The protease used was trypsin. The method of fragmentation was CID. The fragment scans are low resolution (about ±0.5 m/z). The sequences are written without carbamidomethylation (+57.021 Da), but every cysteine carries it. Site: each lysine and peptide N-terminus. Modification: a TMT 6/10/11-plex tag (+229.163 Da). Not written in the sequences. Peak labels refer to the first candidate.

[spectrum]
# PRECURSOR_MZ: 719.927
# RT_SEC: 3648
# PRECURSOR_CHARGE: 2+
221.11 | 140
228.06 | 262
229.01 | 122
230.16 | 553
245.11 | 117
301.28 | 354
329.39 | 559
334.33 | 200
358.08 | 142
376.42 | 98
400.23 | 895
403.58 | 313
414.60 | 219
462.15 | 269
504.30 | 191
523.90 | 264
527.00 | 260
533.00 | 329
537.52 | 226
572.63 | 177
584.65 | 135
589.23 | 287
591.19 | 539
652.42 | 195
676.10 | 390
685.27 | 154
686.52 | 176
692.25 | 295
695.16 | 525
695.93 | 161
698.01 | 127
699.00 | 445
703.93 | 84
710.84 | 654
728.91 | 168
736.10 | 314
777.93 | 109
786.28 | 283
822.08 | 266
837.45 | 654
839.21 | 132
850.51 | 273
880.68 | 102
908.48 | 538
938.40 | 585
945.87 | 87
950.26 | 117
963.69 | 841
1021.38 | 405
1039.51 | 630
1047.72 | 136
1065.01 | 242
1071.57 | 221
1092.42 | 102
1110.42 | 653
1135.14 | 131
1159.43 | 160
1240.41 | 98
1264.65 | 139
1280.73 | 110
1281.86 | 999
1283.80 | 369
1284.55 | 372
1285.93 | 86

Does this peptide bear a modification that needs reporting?
The answer is no.

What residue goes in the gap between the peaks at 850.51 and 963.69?
Observed 113.18, residue mass 113.08, matched to leucine or isoleucine (L/I).

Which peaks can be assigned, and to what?
400.23 is b2; 963.69 is b7; 710.84 is prec-H2O(2+); 837.45 is y7; 1110.42 is y10; 1039.51 is y9; 938.40 is y8; 329.39 is b1; 301.28 is a1; 736.10 is y6; 589.23 is y5; 850.51 is b6; 685.27 is b5-H2O; 358.08 is y3-NH3; 1264.65 is b10; 245.11 is y2-NH3

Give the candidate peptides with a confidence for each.
1) VATTTFITLSR, 99%

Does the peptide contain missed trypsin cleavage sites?
No missed sites.

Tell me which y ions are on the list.
y5, y6, y7, y8, y9 and y10.

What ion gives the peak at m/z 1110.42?
The m/z 1110.42 peak is y10, meaning the last 10 residues (ATTTFITLSR), charge 1+.

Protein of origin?
Transport and Golgi organization protein 6 homolog (TANGO6, Q9C0B7, Homo sapiens), residues 396 to 406 (not unique: other genes encoding it, 1).